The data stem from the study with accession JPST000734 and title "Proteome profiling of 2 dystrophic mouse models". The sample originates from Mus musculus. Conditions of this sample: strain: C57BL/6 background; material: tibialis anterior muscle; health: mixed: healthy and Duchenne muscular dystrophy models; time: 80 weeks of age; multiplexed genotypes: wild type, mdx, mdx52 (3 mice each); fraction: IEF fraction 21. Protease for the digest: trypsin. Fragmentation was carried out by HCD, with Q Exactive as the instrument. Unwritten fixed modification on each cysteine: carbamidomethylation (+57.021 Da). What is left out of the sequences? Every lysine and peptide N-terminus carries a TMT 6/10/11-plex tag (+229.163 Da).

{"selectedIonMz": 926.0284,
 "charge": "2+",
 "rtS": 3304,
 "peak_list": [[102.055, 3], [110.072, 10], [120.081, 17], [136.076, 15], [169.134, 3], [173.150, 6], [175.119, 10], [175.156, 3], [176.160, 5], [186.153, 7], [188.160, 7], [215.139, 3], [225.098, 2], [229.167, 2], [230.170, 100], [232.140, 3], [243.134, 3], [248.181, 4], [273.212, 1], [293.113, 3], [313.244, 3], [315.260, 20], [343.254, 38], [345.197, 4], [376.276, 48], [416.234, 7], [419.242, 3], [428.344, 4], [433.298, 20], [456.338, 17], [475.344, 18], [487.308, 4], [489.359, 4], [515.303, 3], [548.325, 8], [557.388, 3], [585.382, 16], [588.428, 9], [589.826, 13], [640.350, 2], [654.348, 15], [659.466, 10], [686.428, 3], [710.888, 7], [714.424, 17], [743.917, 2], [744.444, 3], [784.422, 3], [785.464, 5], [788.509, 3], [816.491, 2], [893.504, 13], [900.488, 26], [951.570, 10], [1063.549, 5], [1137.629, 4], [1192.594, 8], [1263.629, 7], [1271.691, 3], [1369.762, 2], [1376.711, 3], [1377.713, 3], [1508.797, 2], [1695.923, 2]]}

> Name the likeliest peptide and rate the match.
1) LLEEADYEALVK (confidence 0.99)

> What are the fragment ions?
{"tag ion": 230.17, "y1+": 376.28, "b1+": 343.25, "b6+": 900.49, "a1+": 315.26, "y2+": 475.34, "b2+": 456.34, "b4+": 714.42, "b3+": 585.38, "Y immonium": 136.08, "y6+": 951.57, "y4+": 659.47, "y3+": 588.43, "b8+": 1192.59, "b9+": 1263.63, "b5+": 785.46, "b7+": 1063.55, "y8+": 1137.63, "a2+": 428.34, "a4+": 686.43, "a3+": 557.39, "y10-H2O+": 1377.71, "E immonium": 102.06, "int(YE)": 293.11, "int(LE-CO)": 215.14, "y5+": 788.51, "b10+": 1376.71, "int(LE)": 243.13, "y11+": 1508.80}

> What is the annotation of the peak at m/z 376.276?
The peak at m/z 376.276 belongs to y1+, i.e. the last residue (K), charge 1+.

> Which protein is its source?
Titin (Ttn, A2ASS6), residues 1173 to 1184.